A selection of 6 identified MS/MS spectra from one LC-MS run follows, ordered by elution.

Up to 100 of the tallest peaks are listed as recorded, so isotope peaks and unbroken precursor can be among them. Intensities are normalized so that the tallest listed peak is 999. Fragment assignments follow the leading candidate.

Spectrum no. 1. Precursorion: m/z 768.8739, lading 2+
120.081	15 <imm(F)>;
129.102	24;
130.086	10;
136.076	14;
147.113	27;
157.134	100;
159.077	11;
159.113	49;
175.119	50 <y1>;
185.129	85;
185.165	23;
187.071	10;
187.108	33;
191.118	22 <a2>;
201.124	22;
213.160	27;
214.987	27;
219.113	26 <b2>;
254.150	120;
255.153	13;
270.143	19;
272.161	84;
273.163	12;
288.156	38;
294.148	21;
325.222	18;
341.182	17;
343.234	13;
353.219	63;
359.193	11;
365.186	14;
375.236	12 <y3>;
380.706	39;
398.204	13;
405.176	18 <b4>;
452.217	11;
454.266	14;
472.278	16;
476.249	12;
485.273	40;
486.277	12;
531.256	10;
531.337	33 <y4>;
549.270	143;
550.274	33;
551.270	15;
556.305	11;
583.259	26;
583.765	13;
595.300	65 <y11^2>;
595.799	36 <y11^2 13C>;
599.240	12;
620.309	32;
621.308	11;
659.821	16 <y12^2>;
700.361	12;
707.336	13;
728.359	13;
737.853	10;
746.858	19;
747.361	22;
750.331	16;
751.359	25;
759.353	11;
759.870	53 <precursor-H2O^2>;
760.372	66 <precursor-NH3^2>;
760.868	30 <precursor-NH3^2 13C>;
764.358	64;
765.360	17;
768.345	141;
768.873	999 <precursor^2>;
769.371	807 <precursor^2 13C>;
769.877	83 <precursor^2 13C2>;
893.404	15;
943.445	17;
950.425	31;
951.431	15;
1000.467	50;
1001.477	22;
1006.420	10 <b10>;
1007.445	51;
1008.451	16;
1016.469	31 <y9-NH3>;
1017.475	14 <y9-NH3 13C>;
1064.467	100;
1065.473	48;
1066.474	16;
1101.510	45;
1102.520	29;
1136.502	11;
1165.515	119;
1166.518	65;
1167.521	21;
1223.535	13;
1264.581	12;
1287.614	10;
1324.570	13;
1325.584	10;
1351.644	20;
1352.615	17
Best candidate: AFEGVGTDNDRVTR
P(correct): 0.95
Modified residues: none; Calculated mass: 1535.7328 Da; Precursor mass error: +0.3 ppm; Matched intensity: 49%; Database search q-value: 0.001; Precursor neutral mass: 1535.733 Da; Stretches of unproven order: A1-F2, V5-D10, V12-T13
Probable second peptide in the scan: AISVTGGGEGSAPSAM(ox)K [z=2] - y1 147.113, b2 185.129, b3 272.161, y2 294.148, y3 365.186, y4 452.217, b5 472.278, y5 549.270, y6 620.309, y7 707.336, y8 764.358, y9 893.404, y10 950.425, y11 1007.445, y12 1064.467, y13 1165.515, y14 1264.581

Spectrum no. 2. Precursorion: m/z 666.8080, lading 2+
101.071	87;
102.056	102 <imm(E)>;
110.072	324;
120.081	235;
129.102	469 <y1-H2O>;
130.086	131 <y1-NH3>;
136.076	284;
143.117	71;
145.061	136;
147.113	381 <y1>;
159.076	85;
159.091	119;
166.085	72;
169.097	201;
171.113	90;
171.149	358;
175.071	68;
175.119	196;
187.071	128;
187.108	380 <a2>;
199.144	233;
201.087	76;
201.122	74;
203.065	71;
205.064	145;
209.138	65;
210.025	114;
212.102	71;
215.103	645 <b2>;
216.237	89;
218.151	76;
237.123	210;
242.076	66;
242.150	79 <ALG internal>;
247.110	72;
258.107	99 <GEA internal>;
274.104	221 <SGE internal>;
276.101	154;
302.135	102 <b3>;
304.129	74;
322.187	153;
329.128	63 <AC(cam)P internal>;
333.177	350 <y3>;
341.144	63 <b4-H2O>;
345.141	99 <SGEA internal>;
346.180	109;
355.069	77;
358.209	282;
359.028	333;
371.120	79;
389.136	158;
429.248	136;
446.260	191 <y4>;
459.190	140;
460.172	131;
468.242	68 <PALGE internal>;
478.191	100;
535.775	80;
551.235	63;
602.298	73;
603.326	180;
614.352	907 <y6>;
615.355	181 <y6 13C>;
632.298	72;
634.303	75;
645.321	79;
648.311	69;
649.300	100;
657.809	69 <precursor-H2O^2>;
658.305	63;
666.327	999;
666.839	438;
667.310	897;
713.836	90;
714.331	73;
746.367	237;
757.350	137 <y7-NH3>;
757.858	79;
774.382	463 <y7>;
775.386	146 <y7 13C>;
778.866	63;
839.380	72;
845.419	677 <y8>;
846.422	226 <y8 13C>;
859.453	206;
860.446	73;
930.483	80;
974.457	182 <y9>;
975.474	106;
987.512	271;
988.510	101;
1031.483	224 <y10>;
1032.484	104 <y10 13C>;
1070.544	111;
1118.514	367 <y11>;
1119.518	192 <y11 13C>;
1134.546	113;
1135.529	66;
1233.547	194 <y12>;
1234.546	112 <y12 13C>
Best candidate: VDSGEAC(cam)PALGEK
P(correct): 0.99
Modified residues: carbamidomethylation on C7; Calculated mass: 1331.6027 Da; Precursor mass error: -1.0 ppm; Matched intensity: 42%; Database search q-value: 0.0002; Precursor neutral mass: 1331.601 Da; Stretches of unproven order: P8-A9, G11-E12

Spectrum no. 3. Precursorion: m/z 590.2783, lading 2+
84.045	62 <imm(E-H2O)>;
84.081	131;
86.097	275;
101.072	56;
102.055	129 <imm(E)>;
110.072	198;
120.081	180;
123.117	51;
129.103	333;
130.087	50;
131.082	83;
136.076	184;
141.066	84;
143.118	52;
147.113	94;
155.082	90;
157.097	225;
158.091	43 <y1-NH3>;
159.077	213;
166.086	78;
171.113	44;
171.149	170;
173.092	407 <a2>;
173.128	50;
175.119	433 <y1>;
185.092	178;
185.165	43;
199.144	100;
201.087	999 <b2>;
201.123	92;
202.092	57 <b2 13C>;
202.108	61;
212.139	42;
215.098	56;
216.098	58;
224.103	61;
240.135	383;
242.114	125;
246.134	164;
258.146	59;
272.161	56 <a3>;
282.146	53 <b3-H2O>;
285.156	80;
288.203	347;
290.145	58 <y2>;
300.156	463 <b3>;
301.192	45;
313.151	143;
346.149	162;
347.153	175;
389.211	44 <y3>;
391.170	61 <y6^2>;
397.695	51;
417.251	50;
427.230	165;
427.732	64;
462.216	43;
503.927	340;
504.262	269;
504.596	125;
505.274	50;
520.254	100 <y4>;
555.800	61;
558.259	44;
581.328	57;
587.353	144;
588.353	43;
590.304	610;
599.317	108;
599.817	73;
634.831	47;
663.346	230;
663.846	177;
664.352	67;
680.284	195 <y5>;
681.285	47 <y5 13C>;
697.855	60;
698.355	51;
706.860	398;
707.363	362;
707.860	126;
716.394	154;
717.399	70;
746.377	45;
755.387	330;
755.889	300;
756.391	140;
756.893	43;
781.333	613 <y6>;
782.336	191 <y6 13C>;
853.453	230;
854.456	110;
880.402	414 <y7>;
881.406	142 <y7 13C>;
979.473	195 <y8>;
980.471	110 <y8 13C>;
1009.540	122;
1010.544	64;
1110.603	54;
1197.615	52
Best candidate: AEVVTC(cam)MVDR
P(correct): 0.99
Modified residues: carbamidomethylation on C6; Calculated mass: 1178.5424 Da; Precursor mass error: -0.3 ppm; Matched intensity: 32%; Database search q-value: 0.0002; Precursor neutral mass: 1178.542 Da; Stretches of unproven order: A1-E2
Probable second peptide in the scan: ASVPSGASTGVHEAVELR [z=3] - b2 159.077, b3 258.146, y2 288.203, y5 587.353, y6 716.394, y7 853.453, y9 1009.540, y11 1197.615

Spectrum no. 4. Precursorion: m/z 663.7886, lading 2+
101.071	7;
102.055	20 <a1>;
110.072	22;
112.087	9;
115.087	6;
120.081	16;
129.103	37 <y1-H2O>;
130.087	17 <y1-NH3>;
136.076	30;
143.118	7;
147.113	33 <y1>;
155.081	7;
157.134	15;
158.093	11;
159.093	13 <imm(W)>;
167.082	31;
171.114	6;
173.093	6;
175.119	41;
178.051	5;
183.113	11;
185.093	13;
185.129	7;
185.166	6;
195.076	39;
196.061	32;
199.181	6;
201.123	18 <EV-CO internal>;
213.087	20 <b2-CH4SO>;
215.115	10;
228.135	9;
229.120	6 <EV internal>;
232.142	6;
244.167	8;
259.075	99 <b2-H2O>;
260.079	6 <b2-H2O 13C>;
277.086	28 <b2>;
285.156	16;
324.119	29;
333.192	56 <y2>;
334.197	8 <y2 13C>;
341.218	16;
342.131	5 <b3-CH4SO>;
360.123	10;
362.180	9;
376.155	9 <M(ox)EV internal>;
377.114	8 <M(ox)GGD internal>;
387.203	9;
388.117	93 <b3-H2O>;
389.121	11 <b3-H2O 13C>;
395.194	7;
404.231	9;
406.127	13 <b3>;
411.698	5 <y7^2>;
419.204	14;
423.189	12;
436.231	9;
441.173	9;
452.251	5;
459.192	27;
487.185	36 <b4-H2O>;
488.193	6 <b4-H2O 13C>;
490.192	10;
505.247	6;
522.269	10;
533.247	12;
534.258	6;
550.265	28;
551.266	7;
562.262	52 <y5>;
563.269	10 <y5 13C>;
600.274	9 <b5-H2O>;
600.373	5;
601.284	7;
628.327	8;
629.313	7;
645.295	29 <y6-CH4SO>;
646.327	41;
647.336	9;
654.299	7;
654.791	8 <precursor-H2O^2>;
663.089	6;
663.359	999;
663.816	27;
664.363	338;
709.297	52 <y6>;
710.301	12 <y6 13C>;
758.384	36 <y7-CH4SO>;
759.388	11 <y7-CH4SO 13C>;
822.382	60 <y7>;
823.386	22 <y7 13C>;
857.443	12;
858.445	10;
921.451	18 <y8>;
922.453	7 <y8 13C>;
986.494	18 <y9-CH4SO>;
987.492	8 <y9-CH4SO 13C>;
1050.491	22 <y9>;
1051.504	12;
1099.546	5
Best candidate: EM(ox)EVIM(ox)GGDWK
P(correct): 0.99
Modified residues: oxidation on M2 and oxidation on M6; Calculated mass: 1325.5632 Da; Precursor mass error: -0.4 ppm; Matched intensity: 30%; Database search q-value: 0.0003; Precursor neutral mass: 1325.563 Da; Stretches of unproven order: E1-M2, G7-D9

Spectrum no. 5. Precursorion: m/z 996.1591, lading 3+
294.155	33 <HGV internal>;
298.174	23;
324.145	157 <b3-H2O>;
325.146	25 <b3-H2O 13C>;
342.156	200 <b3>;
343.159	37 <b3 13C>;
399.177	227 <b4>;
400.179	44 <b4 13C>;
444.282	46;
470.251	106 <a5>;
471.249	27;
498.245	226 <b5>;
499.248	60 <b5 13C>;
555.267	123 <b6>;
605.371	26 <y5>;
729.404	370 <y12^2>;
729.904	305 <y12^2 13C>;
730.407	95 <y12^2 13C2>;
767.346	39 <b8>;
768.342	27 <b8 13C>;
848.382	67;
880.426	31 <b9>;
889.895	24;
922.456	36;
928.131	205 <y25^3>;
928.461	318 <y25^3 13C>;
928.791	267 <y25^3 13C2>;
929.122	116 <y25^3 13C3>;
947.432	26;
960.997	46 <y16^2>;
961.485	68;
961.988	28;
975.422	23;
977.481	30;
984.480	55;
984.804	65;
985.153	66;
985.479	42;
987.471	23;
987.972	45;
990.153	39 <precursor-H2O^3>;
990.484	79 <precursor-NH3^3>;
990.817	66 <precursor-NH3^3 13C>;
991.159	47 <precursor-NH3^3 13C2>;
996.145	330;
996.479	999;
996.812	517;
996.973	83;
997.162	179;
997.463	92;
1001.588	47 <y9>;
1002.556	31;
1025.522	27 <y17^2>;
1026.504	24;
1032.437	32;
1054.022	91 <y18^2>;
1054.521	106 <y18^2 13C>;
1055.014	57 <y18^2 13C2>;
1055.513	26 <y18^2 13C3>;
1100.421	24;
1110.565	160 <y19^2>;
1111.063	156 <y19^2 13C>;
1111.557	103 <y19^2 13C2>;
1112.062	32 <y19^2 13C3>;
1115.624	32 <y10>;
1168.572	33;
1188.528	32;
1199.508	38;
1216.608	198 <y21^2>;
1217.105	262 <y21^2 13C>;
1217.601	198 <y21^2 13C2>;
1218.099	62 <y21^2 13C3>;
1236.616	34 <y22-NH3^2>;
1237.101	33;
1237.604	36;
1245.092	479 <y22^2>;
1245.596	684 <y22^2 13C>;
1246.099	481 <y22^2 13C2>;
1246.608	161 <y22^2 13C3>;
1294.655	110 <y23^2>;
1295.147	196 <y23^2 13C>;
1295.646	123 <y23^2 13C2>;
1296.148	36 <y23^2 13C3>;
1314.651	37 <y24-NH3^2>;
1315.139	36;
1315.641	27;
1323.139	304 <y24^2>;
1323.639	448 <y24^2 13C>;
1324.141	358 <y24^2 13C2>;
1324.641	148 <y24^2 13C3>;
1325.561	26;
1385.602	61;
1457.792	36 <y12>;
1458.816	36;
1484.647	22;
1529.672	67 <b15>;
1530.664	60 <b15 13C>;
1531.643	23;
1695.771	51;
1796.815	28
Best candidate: GFHGVGPDLGEANYDWRNPVAEVFIAR
P(correct): 0.99
Modified residues: none; Calculated mass: 2985.4522 Da; Precursor mass error: +1.1 ppm; Matched intensity: 71%; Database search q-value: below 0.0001; Precursor neutral mass: 2985.455 Da; Stretches of unproven order: G1-F2, P7-D8, A12-D15, W16-R17, P19-E22, V23-R27

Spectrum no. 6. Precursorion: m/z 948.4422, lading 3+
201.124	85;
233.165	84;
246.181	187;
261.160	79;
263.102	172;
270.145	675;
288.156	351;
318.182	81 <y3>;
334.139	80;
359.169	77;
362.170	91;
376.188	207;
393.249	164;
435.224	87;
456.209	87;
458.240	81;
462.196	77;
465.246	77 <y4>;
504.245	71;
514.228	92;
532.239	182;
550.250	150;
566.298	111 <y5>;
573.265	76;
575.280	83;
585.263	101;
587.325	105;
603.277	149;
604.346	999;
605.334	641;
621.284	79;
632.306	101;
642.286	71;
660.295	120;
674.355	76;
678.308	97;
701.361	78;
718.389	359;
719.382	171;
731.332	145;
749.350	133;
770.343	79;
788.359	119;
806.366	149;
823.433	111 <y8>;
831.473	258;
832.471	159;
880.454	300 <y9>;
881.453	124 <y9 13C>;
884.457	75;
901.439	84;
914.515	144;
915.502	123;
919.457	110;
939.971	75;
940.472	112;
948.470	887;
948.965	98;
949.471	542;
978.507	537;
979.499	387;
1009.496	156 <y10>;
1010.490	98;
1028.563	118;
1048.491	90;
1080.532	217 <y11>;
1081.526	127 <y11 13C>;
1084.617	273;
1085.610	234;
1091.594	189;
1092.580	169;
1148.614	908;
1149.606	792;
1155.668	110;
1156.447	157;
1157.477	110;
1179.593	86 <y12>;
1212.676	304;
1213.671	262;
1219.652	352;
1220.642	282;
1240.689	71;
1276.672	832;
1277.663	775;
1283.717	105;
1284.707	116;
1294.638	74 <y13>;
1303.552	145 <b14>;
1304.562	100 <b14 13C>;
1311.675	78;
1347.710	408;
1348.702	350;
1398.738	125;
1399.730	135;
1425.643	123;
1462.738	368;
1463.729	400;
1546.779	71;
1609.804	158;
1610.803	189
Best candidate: VGPNSGQSEGAGDFVFDVAEGGSLTFNGK
P(correct): 0.90
Modified residues: none; Calculated mass: 2842.3046 Da; Precursor mass error: +0.1 ppm; Matched intensity: 8%; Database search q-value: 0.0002; Precursor neutral mass: 2842.305 Da; Stretches of unproven order: V1-F14, V15-F16, G22-L24, N27-K29
Probable second peptide in the scan: SSIFDAGAGIM(ox)LNPNFVK [z=2] - y2 246.181, b3 288.156, y3 393.249, b4 435.224, b5 550.250, y5 604.346, b7 678.308, y6 718.389, b8 749.350, b9 806.366, y7 831.473, b10 919.457, y8 978.507, y9 1091.594, y10 1148.614, y11 1219.652, y12 1276.672, y13 1347.710, y14 1462.738, y15 1609.804

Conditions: Source species: Ectocarpus siliculosus. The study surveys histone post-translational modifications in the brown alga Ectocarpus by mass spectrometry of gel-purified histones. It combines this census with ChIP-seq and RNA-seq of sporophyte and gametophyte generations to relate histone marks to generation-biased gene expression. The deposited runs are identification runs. Recorded for this sample: strain: Ec32; material: histones from isolated nuclei; extract: acid-extracted histones, SDS-PAGE gel band, protease digest. The protease here was trypsin. Acquisition: HCD on Q Exactive HF-X.